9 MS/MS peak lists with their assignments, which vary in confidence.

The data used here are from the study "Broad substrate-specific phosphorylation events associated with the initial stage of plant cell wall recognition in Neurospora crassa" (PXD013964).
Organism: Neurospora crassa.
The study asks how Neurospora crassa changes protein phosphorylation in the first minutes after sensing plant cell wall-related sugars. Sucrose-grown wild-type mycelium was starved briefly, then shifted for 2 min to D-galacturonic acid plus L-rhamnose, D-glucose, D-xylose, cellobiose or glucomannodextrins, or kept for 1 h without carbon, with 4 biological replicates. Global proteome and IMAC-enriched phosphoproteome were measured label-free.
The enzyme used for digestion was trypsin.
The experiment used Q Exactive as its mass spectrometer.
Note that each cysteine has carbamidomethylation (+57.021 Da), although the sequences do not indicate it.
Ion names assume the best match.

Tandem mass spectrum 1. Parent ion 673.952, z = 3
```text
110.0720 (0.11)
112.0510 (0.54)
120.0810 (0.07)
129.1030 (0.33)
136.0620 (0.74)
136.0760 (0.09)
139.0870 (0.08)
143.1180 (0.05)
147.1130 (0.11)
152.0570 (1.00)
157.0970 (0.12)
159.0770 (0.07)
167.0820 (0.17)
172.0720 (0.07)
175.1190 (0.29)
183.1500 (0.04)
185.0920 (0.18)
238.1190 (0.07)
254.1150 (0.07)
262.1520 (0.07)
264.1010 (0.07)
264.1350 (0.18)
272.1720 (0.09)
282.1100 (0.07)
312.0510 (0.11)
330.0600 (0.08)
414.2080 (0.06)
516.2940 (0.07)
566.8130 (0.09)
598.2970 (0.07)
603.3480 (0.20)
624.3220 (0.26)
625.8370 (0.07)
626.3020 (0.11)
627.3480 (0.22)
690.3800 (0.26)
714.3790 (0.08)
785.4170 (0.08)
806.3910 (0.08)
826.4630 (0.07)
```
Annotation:
y1-H2O: 129.1030
y7: 690.3800
y6: 603.3480
H immonium: 110.0720
y1: 147.1130
a2: 143.1180
Putative peptide: LGSS(ph)HSNADS(ph)TLSPSSGKK, 10%; else LGS(ph)SHSNADS(ph)TLSPSSGKK, 10%; else LGSSHS(ph)NADS(ph)TLSPSSGKK, 5%; else LGSS(ph)HS(ph)NADSTLSPSSGKK, 5%; else something unlisted, 70%
The peaks do not settle the modification site.

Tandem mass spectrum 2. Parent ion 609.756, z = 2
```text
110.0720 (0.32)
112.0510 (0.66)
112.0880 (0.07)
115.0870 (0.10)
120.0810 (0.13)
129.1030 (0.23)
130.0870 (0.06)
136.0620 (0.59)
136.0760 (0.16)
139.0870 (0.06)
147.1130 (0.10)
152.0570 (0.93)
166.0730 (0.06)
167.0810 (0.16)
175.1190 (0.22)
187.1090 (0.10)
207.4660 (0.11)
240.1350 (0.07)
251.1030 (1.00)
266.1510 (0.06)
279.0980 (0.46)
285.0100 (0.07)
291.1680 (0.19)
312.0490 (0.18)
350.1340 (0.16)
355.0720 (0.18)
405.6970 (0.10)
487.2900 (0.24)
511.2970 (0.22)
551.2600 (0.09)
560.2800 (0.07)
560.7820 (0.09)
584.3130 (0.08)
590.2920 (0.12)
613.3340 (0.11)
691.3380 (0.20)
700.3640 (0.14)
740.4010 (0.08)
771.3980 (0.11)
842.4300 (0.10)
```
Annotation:
a2: 251.1030
b2: 279.0980
y5: 487.2900
y1-H2O: 129.1030
y3: 291.1680
Y immonium: 136.0760
b3: 350.1340
y8-H3PO4: 700.3640
y7-H3PO4: 613.3340
y9-H3PO4: 771.3980
y10-H3PO4: 842.4300
y1: 147.1130
y2-NH3: 187.1090
y1-NH3: 130.0870
Putative peptide: DYAASGS(ph)PVSGK, 70%; else DYAAS(ph)GSPVSGK, 30%
The peaks do not settle the modification site.
Source protein: Checkpoint protein kinase (NCU00978, Q7SGE4)

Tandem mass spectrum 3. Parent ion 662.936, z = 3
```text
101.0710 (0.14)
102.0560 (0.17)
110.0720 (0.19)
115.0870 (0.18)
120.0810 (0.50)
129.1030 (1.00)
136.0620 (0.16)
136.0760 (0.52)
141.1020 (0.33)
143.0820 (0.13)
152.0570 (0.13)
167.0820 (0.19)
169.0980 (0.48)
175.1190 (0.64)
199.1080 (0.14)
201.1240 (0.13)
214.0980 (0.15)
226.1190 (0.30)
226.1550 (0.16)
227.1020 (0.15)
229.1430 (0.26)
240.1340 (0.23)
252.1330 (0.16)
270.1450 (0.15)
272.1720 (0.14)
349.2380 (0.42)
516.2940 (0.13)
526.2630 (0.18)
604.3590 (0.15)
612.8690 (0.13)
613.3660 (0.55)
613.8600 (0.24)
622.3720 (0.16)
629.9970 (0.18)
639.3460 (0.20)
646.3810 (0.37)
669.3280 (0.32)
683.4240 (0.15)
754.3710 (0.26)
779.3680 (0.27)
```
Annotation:
y1: 175.1190
F immonium: 120.0810
y11 2+: 669.3280
y6: 779.3680
E immonium: 102.0560
Putative peptide: M(ox)TM(ox)SS(ph)PEGFKDENVFR, 30%; else M(ox)TM(ox)S(ph)SPEGFKDENVFR, 15%; else M(ox)T(ph)M(ox)SSPEGFKDENVFR, 10%; else something unlisted, 45%
The peaks do not settle the modification site.

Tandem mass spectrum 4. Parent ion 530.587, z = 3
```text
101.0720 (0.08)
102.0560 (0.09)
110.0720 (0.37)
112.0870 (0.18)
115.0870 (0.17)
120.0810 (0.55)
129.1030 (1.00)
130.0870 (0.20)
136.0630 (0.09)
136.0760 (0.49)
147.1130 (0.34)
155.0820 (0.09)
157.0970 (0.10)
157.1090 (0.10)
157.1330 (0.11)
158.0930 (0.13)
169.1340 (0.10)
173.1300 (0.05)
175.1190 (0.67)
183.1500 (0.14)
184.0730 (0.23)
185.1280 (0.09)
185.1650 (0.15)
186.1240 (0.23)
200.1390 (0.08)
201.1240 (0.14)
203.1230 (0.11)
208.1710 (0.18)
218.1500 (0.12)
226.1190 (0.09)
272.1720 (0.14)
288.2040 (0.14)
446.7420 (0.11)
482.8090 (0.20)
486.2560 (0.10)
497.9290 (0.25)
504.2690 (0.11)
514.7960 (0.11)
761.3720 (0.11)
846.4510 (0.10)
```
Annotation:
y1-H2O: 129.1030
Y immonium: 136.0760
y1: 147.1130
y1-NH3: 130.0870
Putative peptide: KTGSVDGYAYTDANK, 60%; else something unlisted, 40%

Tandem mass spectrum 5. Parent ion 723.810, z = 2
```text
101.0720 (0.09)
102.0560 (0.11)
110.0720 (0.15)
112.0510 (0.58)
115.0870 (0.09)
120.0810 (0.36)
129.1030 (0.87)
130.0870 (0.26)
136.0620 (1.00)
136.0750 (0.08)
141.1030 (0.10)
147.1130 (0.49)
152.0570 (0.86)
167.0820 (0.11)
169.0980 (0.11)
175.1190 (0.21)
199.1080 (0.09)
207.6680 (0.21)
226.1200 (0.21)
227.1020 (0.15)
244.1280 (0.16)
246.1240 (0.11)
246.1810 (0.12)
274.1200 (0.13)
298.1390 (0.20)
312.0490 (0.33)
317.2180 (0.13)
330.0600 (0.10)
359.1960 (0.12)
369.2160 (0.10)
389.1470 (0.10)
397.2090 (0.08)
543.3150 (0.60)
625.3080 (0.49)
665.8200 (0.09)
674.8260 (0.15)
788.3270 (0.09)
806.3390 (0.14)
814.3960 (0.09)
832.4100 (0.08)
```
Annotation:
y1-H2O: 129.1030
y5: 543.3150
y1: 147.1130
F immonium: 120.0810
y1-NH3: 130.0870
internal PEA: 298.1390
parent-H3PO4 2+: 674.8260
b8-H3PO4: 806.3390
y3: 317.2180
b3-H3PO4: 274.1200
y2: 246.1810
E immonium: 102.0560
b4-H3PO4: 389.1470
y8-H2O: 814.3960
internal PEAV: 397.2090
y8: 832.4100
Putative peptide: GS(ph)FDKSSDPEAVK, 40%; else GSFDKS(ph)SDPEAVK, 35%; else GSFDKSS(ph)DPEAVK, 20%
The peaks do not settle the modification site.
Source protein: Methionine permease (NCU04942, Q7S3S5)

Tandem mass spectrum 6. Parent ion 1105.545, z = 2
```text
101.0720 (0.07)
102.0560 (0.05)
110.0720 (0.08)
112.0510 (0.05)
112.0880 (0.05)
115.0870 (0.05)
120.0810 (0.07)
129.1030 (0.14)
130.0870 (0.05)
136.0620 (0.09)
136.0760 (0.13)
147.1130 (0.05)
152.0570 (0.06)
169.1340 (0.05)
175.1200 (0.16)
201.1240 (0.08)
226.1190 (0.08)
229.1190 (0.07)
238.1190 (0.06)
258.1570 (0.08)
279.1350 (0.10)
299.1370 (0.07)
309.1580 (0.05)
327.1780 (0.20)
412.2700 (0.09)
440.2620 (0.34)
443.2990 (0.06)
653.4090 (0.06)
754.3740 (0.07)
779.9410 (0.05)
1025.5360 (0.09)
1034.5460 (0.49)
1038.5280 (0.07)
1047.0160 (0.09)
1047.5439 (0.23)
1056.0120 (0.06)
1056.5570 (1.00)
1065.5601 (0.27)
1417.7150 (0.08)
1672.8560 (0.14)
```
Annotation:
parent-H3PO4 2+: 1056.5570
b4-H3PO4: 440.2620
b3-H3PO4: 327.1780
y1: 175.1200
y18: 1672.8560
b2: 258.1570
y15: 1417.7150
R-NH3 immonium: 112.0880
Putative peptide: RTS(ph)LPSAPSPTAAGTSSVSLSR, 50%; else RT(ph)SLPSAPSPTAAGTSSVSLSR, 5%; else something unlisted, 45%
The peaks do not settle the modification site.

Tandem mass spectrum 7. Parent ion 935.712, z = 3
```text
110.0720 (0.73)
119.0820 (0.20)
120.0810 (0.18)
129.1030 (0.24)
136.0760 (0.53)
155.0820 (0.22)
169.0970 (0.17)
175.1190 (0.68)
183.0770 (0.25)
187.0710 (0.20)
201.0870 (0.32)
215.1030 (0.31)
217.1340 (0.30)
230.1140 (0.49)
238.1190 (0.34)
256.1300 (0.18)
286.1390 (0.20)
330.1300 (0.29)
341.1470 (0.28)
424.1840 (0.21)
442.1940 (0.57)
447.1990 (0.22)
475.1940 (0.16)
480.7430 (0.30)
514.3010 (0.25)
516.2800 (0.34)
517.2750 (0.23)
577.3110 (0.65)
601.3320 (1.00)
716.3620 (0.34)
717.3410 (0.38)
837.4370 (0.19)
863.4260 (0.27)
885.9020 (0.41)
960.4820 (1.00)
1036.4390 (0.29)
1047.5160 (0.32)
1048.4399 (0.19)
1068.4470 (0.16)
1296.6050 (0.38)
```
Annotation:
Y immonium: 136.0760
y5: 516.2800
b2: 201.0870
b3: 330.1300
b2-H2O: 183.0770
y1-H2O: 129.1030
Putative peptide: (ac)-SAEEDLIDYSDDELNNDS(ph)AAPTNGK, 50%; else (ac)-SAEEDLIDY(ph)SDDELNNDSAAPTNGK, 5%; else something unlisted, 45%
The peaks do not settle the modification site.

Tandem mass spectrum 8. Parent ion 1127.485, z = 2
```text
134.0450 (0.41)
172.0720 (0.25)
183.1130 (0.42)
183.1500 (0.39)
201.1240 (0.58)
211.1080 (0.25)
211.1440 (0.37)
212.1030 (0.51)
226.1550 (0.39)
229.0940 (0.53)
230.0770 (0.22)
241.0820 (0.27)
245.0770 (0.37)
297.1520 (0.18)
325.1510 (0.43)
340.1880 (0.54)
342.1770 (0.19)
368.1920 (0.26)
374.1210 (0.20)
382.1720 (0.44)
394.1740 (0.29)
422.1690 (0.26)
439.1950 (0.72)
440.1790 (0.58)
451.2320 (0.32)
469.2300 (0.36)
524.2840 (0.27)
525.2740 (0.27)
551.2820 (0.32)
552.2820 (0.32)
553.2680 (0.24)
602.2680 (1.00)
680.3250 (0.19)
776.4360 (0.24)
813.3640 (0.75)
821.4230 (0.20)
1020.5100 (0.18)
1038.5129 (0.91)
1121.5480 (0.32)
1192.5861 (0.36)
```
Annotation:
y5: 602.2680
y9: 1038.5129
y7: 813.3640
b5-H2O: 439.1950
b5-NH3: 440.1790
a2: 201.1240
internal PLE: 340.1880
internal NGG: 229.0940
internal PN: 212.1030
b4-H2O: 382.1720
b3-H2O: 325.1510
y1: 134.0450
internal PL-CO: 183.1500
internal PK: 226.1550
y2-H2O: 245.0770
internal PL: 211.1440
y11-H3PO4: 1192.5861
internal PLEE: 469.2300
y10-H3PO4: 1121.5480
b6-H2O: 552.2820
internal PNPLE: 551.2820
internal NG: 172.0720
b2-H2O: 211.1080
b6-NH3: 553.2680
y3-H2O: 374.1210
internal NGGL: 342.1770
internal PNPLEE: 680.3250
y9-H2O: 1020.5100
Putative peptide: EVNGGLAS(ph)GVAT(ph)PKPNPLEED, 90%
Modified residues: phosphorylation on S8 and phosphorylation on T12; Share of listed intensity explained: 79%; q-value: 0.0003; Source protein: Phospho-2-dehydro-3-deoxyheptonate aldolase (aro-6, Q7S715); Residues whose order the peaks leave open: E1-T12, P13-K14, P15-N16, P17-E20

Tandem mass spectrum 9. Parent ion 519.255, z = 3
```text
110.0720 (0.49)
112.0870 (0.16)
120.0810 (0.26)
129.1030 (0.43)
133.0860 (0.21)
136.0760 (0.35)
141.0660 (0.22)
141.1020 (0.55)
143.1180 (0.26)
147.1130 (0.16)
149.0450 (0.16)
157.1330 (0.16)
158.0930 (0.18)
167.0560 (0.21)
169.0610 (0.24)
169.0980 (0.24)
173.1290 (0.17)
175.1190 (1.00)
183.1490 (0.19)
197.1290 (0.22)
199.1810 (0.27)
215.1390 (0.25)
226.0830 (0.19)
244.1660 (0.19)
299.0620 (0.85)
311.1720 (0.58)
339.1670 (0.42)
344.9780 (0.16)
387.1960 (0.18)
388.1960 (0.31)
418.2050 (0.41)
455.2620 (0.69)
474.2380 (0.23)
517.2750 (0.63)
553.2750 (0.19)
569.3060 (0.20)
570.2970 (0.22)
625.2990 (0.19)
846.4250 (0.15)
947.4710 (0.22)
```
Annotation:
y1: 175.1190
y5: 517.2750
y4: 418.2050
b13-NH3 2+: 625.2990
y1-NH3: 158.0930
R-NH3 immonium: 112.0870
Putative peptide: KSSASS(ph)LNAIVAGDR, 20%; else KSSAS(ph)SLNAIVAGDR, 15%; else KSS(ph)ASSLNAIVAGDR, 10%; else KS(ph)SASSLNAIVAGDR, 10%; else something unlisted, 45%
The peaks do not settle the modification site.